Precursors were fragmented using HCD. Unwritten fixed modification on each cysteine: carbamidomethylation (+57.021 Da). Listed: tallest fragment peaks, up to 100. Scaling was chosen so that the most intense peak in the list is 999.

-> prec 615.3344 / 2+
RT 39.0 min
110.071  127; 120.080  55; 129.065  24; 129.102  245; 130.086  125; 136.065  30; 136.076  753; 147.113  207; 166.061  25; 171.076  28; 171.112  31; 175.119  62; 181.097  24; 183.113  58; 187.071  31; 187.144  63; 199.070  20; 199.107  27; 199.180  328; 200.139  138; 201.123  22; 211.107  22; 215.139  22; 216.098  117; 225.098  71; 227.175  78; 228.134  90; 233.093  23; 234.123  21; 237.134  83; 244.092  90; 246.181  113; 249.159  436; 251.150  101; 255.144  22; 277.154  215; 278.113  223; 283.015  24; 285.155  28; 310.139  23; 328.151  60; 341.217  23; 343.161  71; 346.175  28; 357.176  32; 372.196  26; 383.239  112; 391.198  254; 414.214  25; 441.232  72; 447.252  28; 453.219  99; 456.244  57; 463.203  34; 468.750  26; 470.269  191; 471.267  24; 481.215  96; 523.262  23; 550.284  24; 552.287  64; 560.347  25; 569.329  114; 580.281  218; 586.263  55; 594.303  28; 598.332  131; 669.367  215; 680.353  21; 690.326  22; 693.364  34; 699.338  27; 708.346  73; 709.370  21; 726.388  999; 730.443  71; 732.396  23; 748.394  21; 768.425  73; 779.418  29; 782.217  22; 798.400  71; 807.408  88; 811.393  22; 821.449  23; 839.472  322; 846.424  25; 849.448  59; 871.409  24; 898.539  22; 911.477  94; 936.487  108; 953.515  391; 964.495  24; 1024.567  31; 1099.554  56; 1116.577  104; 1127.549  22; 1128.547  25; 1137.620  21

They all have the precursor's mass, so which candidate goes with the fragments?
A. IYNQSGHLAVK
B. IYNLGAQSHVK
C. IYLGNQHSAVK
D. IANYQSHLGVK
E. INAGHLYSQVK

The answer is IYNLGAQSHVK, option B. b and y ions that find a matching peak: 7 for A, 12 for B, 7 for C, 4 for D and 4 for E.

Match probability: 99%
Labelled peaks:
ion	m/z
y1	147.11
y2	246.18
y3	383.24
y4	470.27
y5	598.33
y6	669.37
y7	726.39
y8	839.47
y9	953.52
y10	1116.58
b2	277.15
b3	391.20
y1-H2O	129.10
y1-NH3	130.09
y9-NH3	936.49
y9-NH3^2	468.75
y10-NH3	1099.55
y10-NH3^2	550.28
a2	249.16
int(GA)	129.07
int(LG)	171.11
int(NL-CO)	200.14
int(QS)	216.10
int(SH)	225.10
int(NL)	228.13
int(HV)	237.13
int(YN)	278.11
int(NLG)	285.16
imm(H)	110.07
imm(Y)	136.08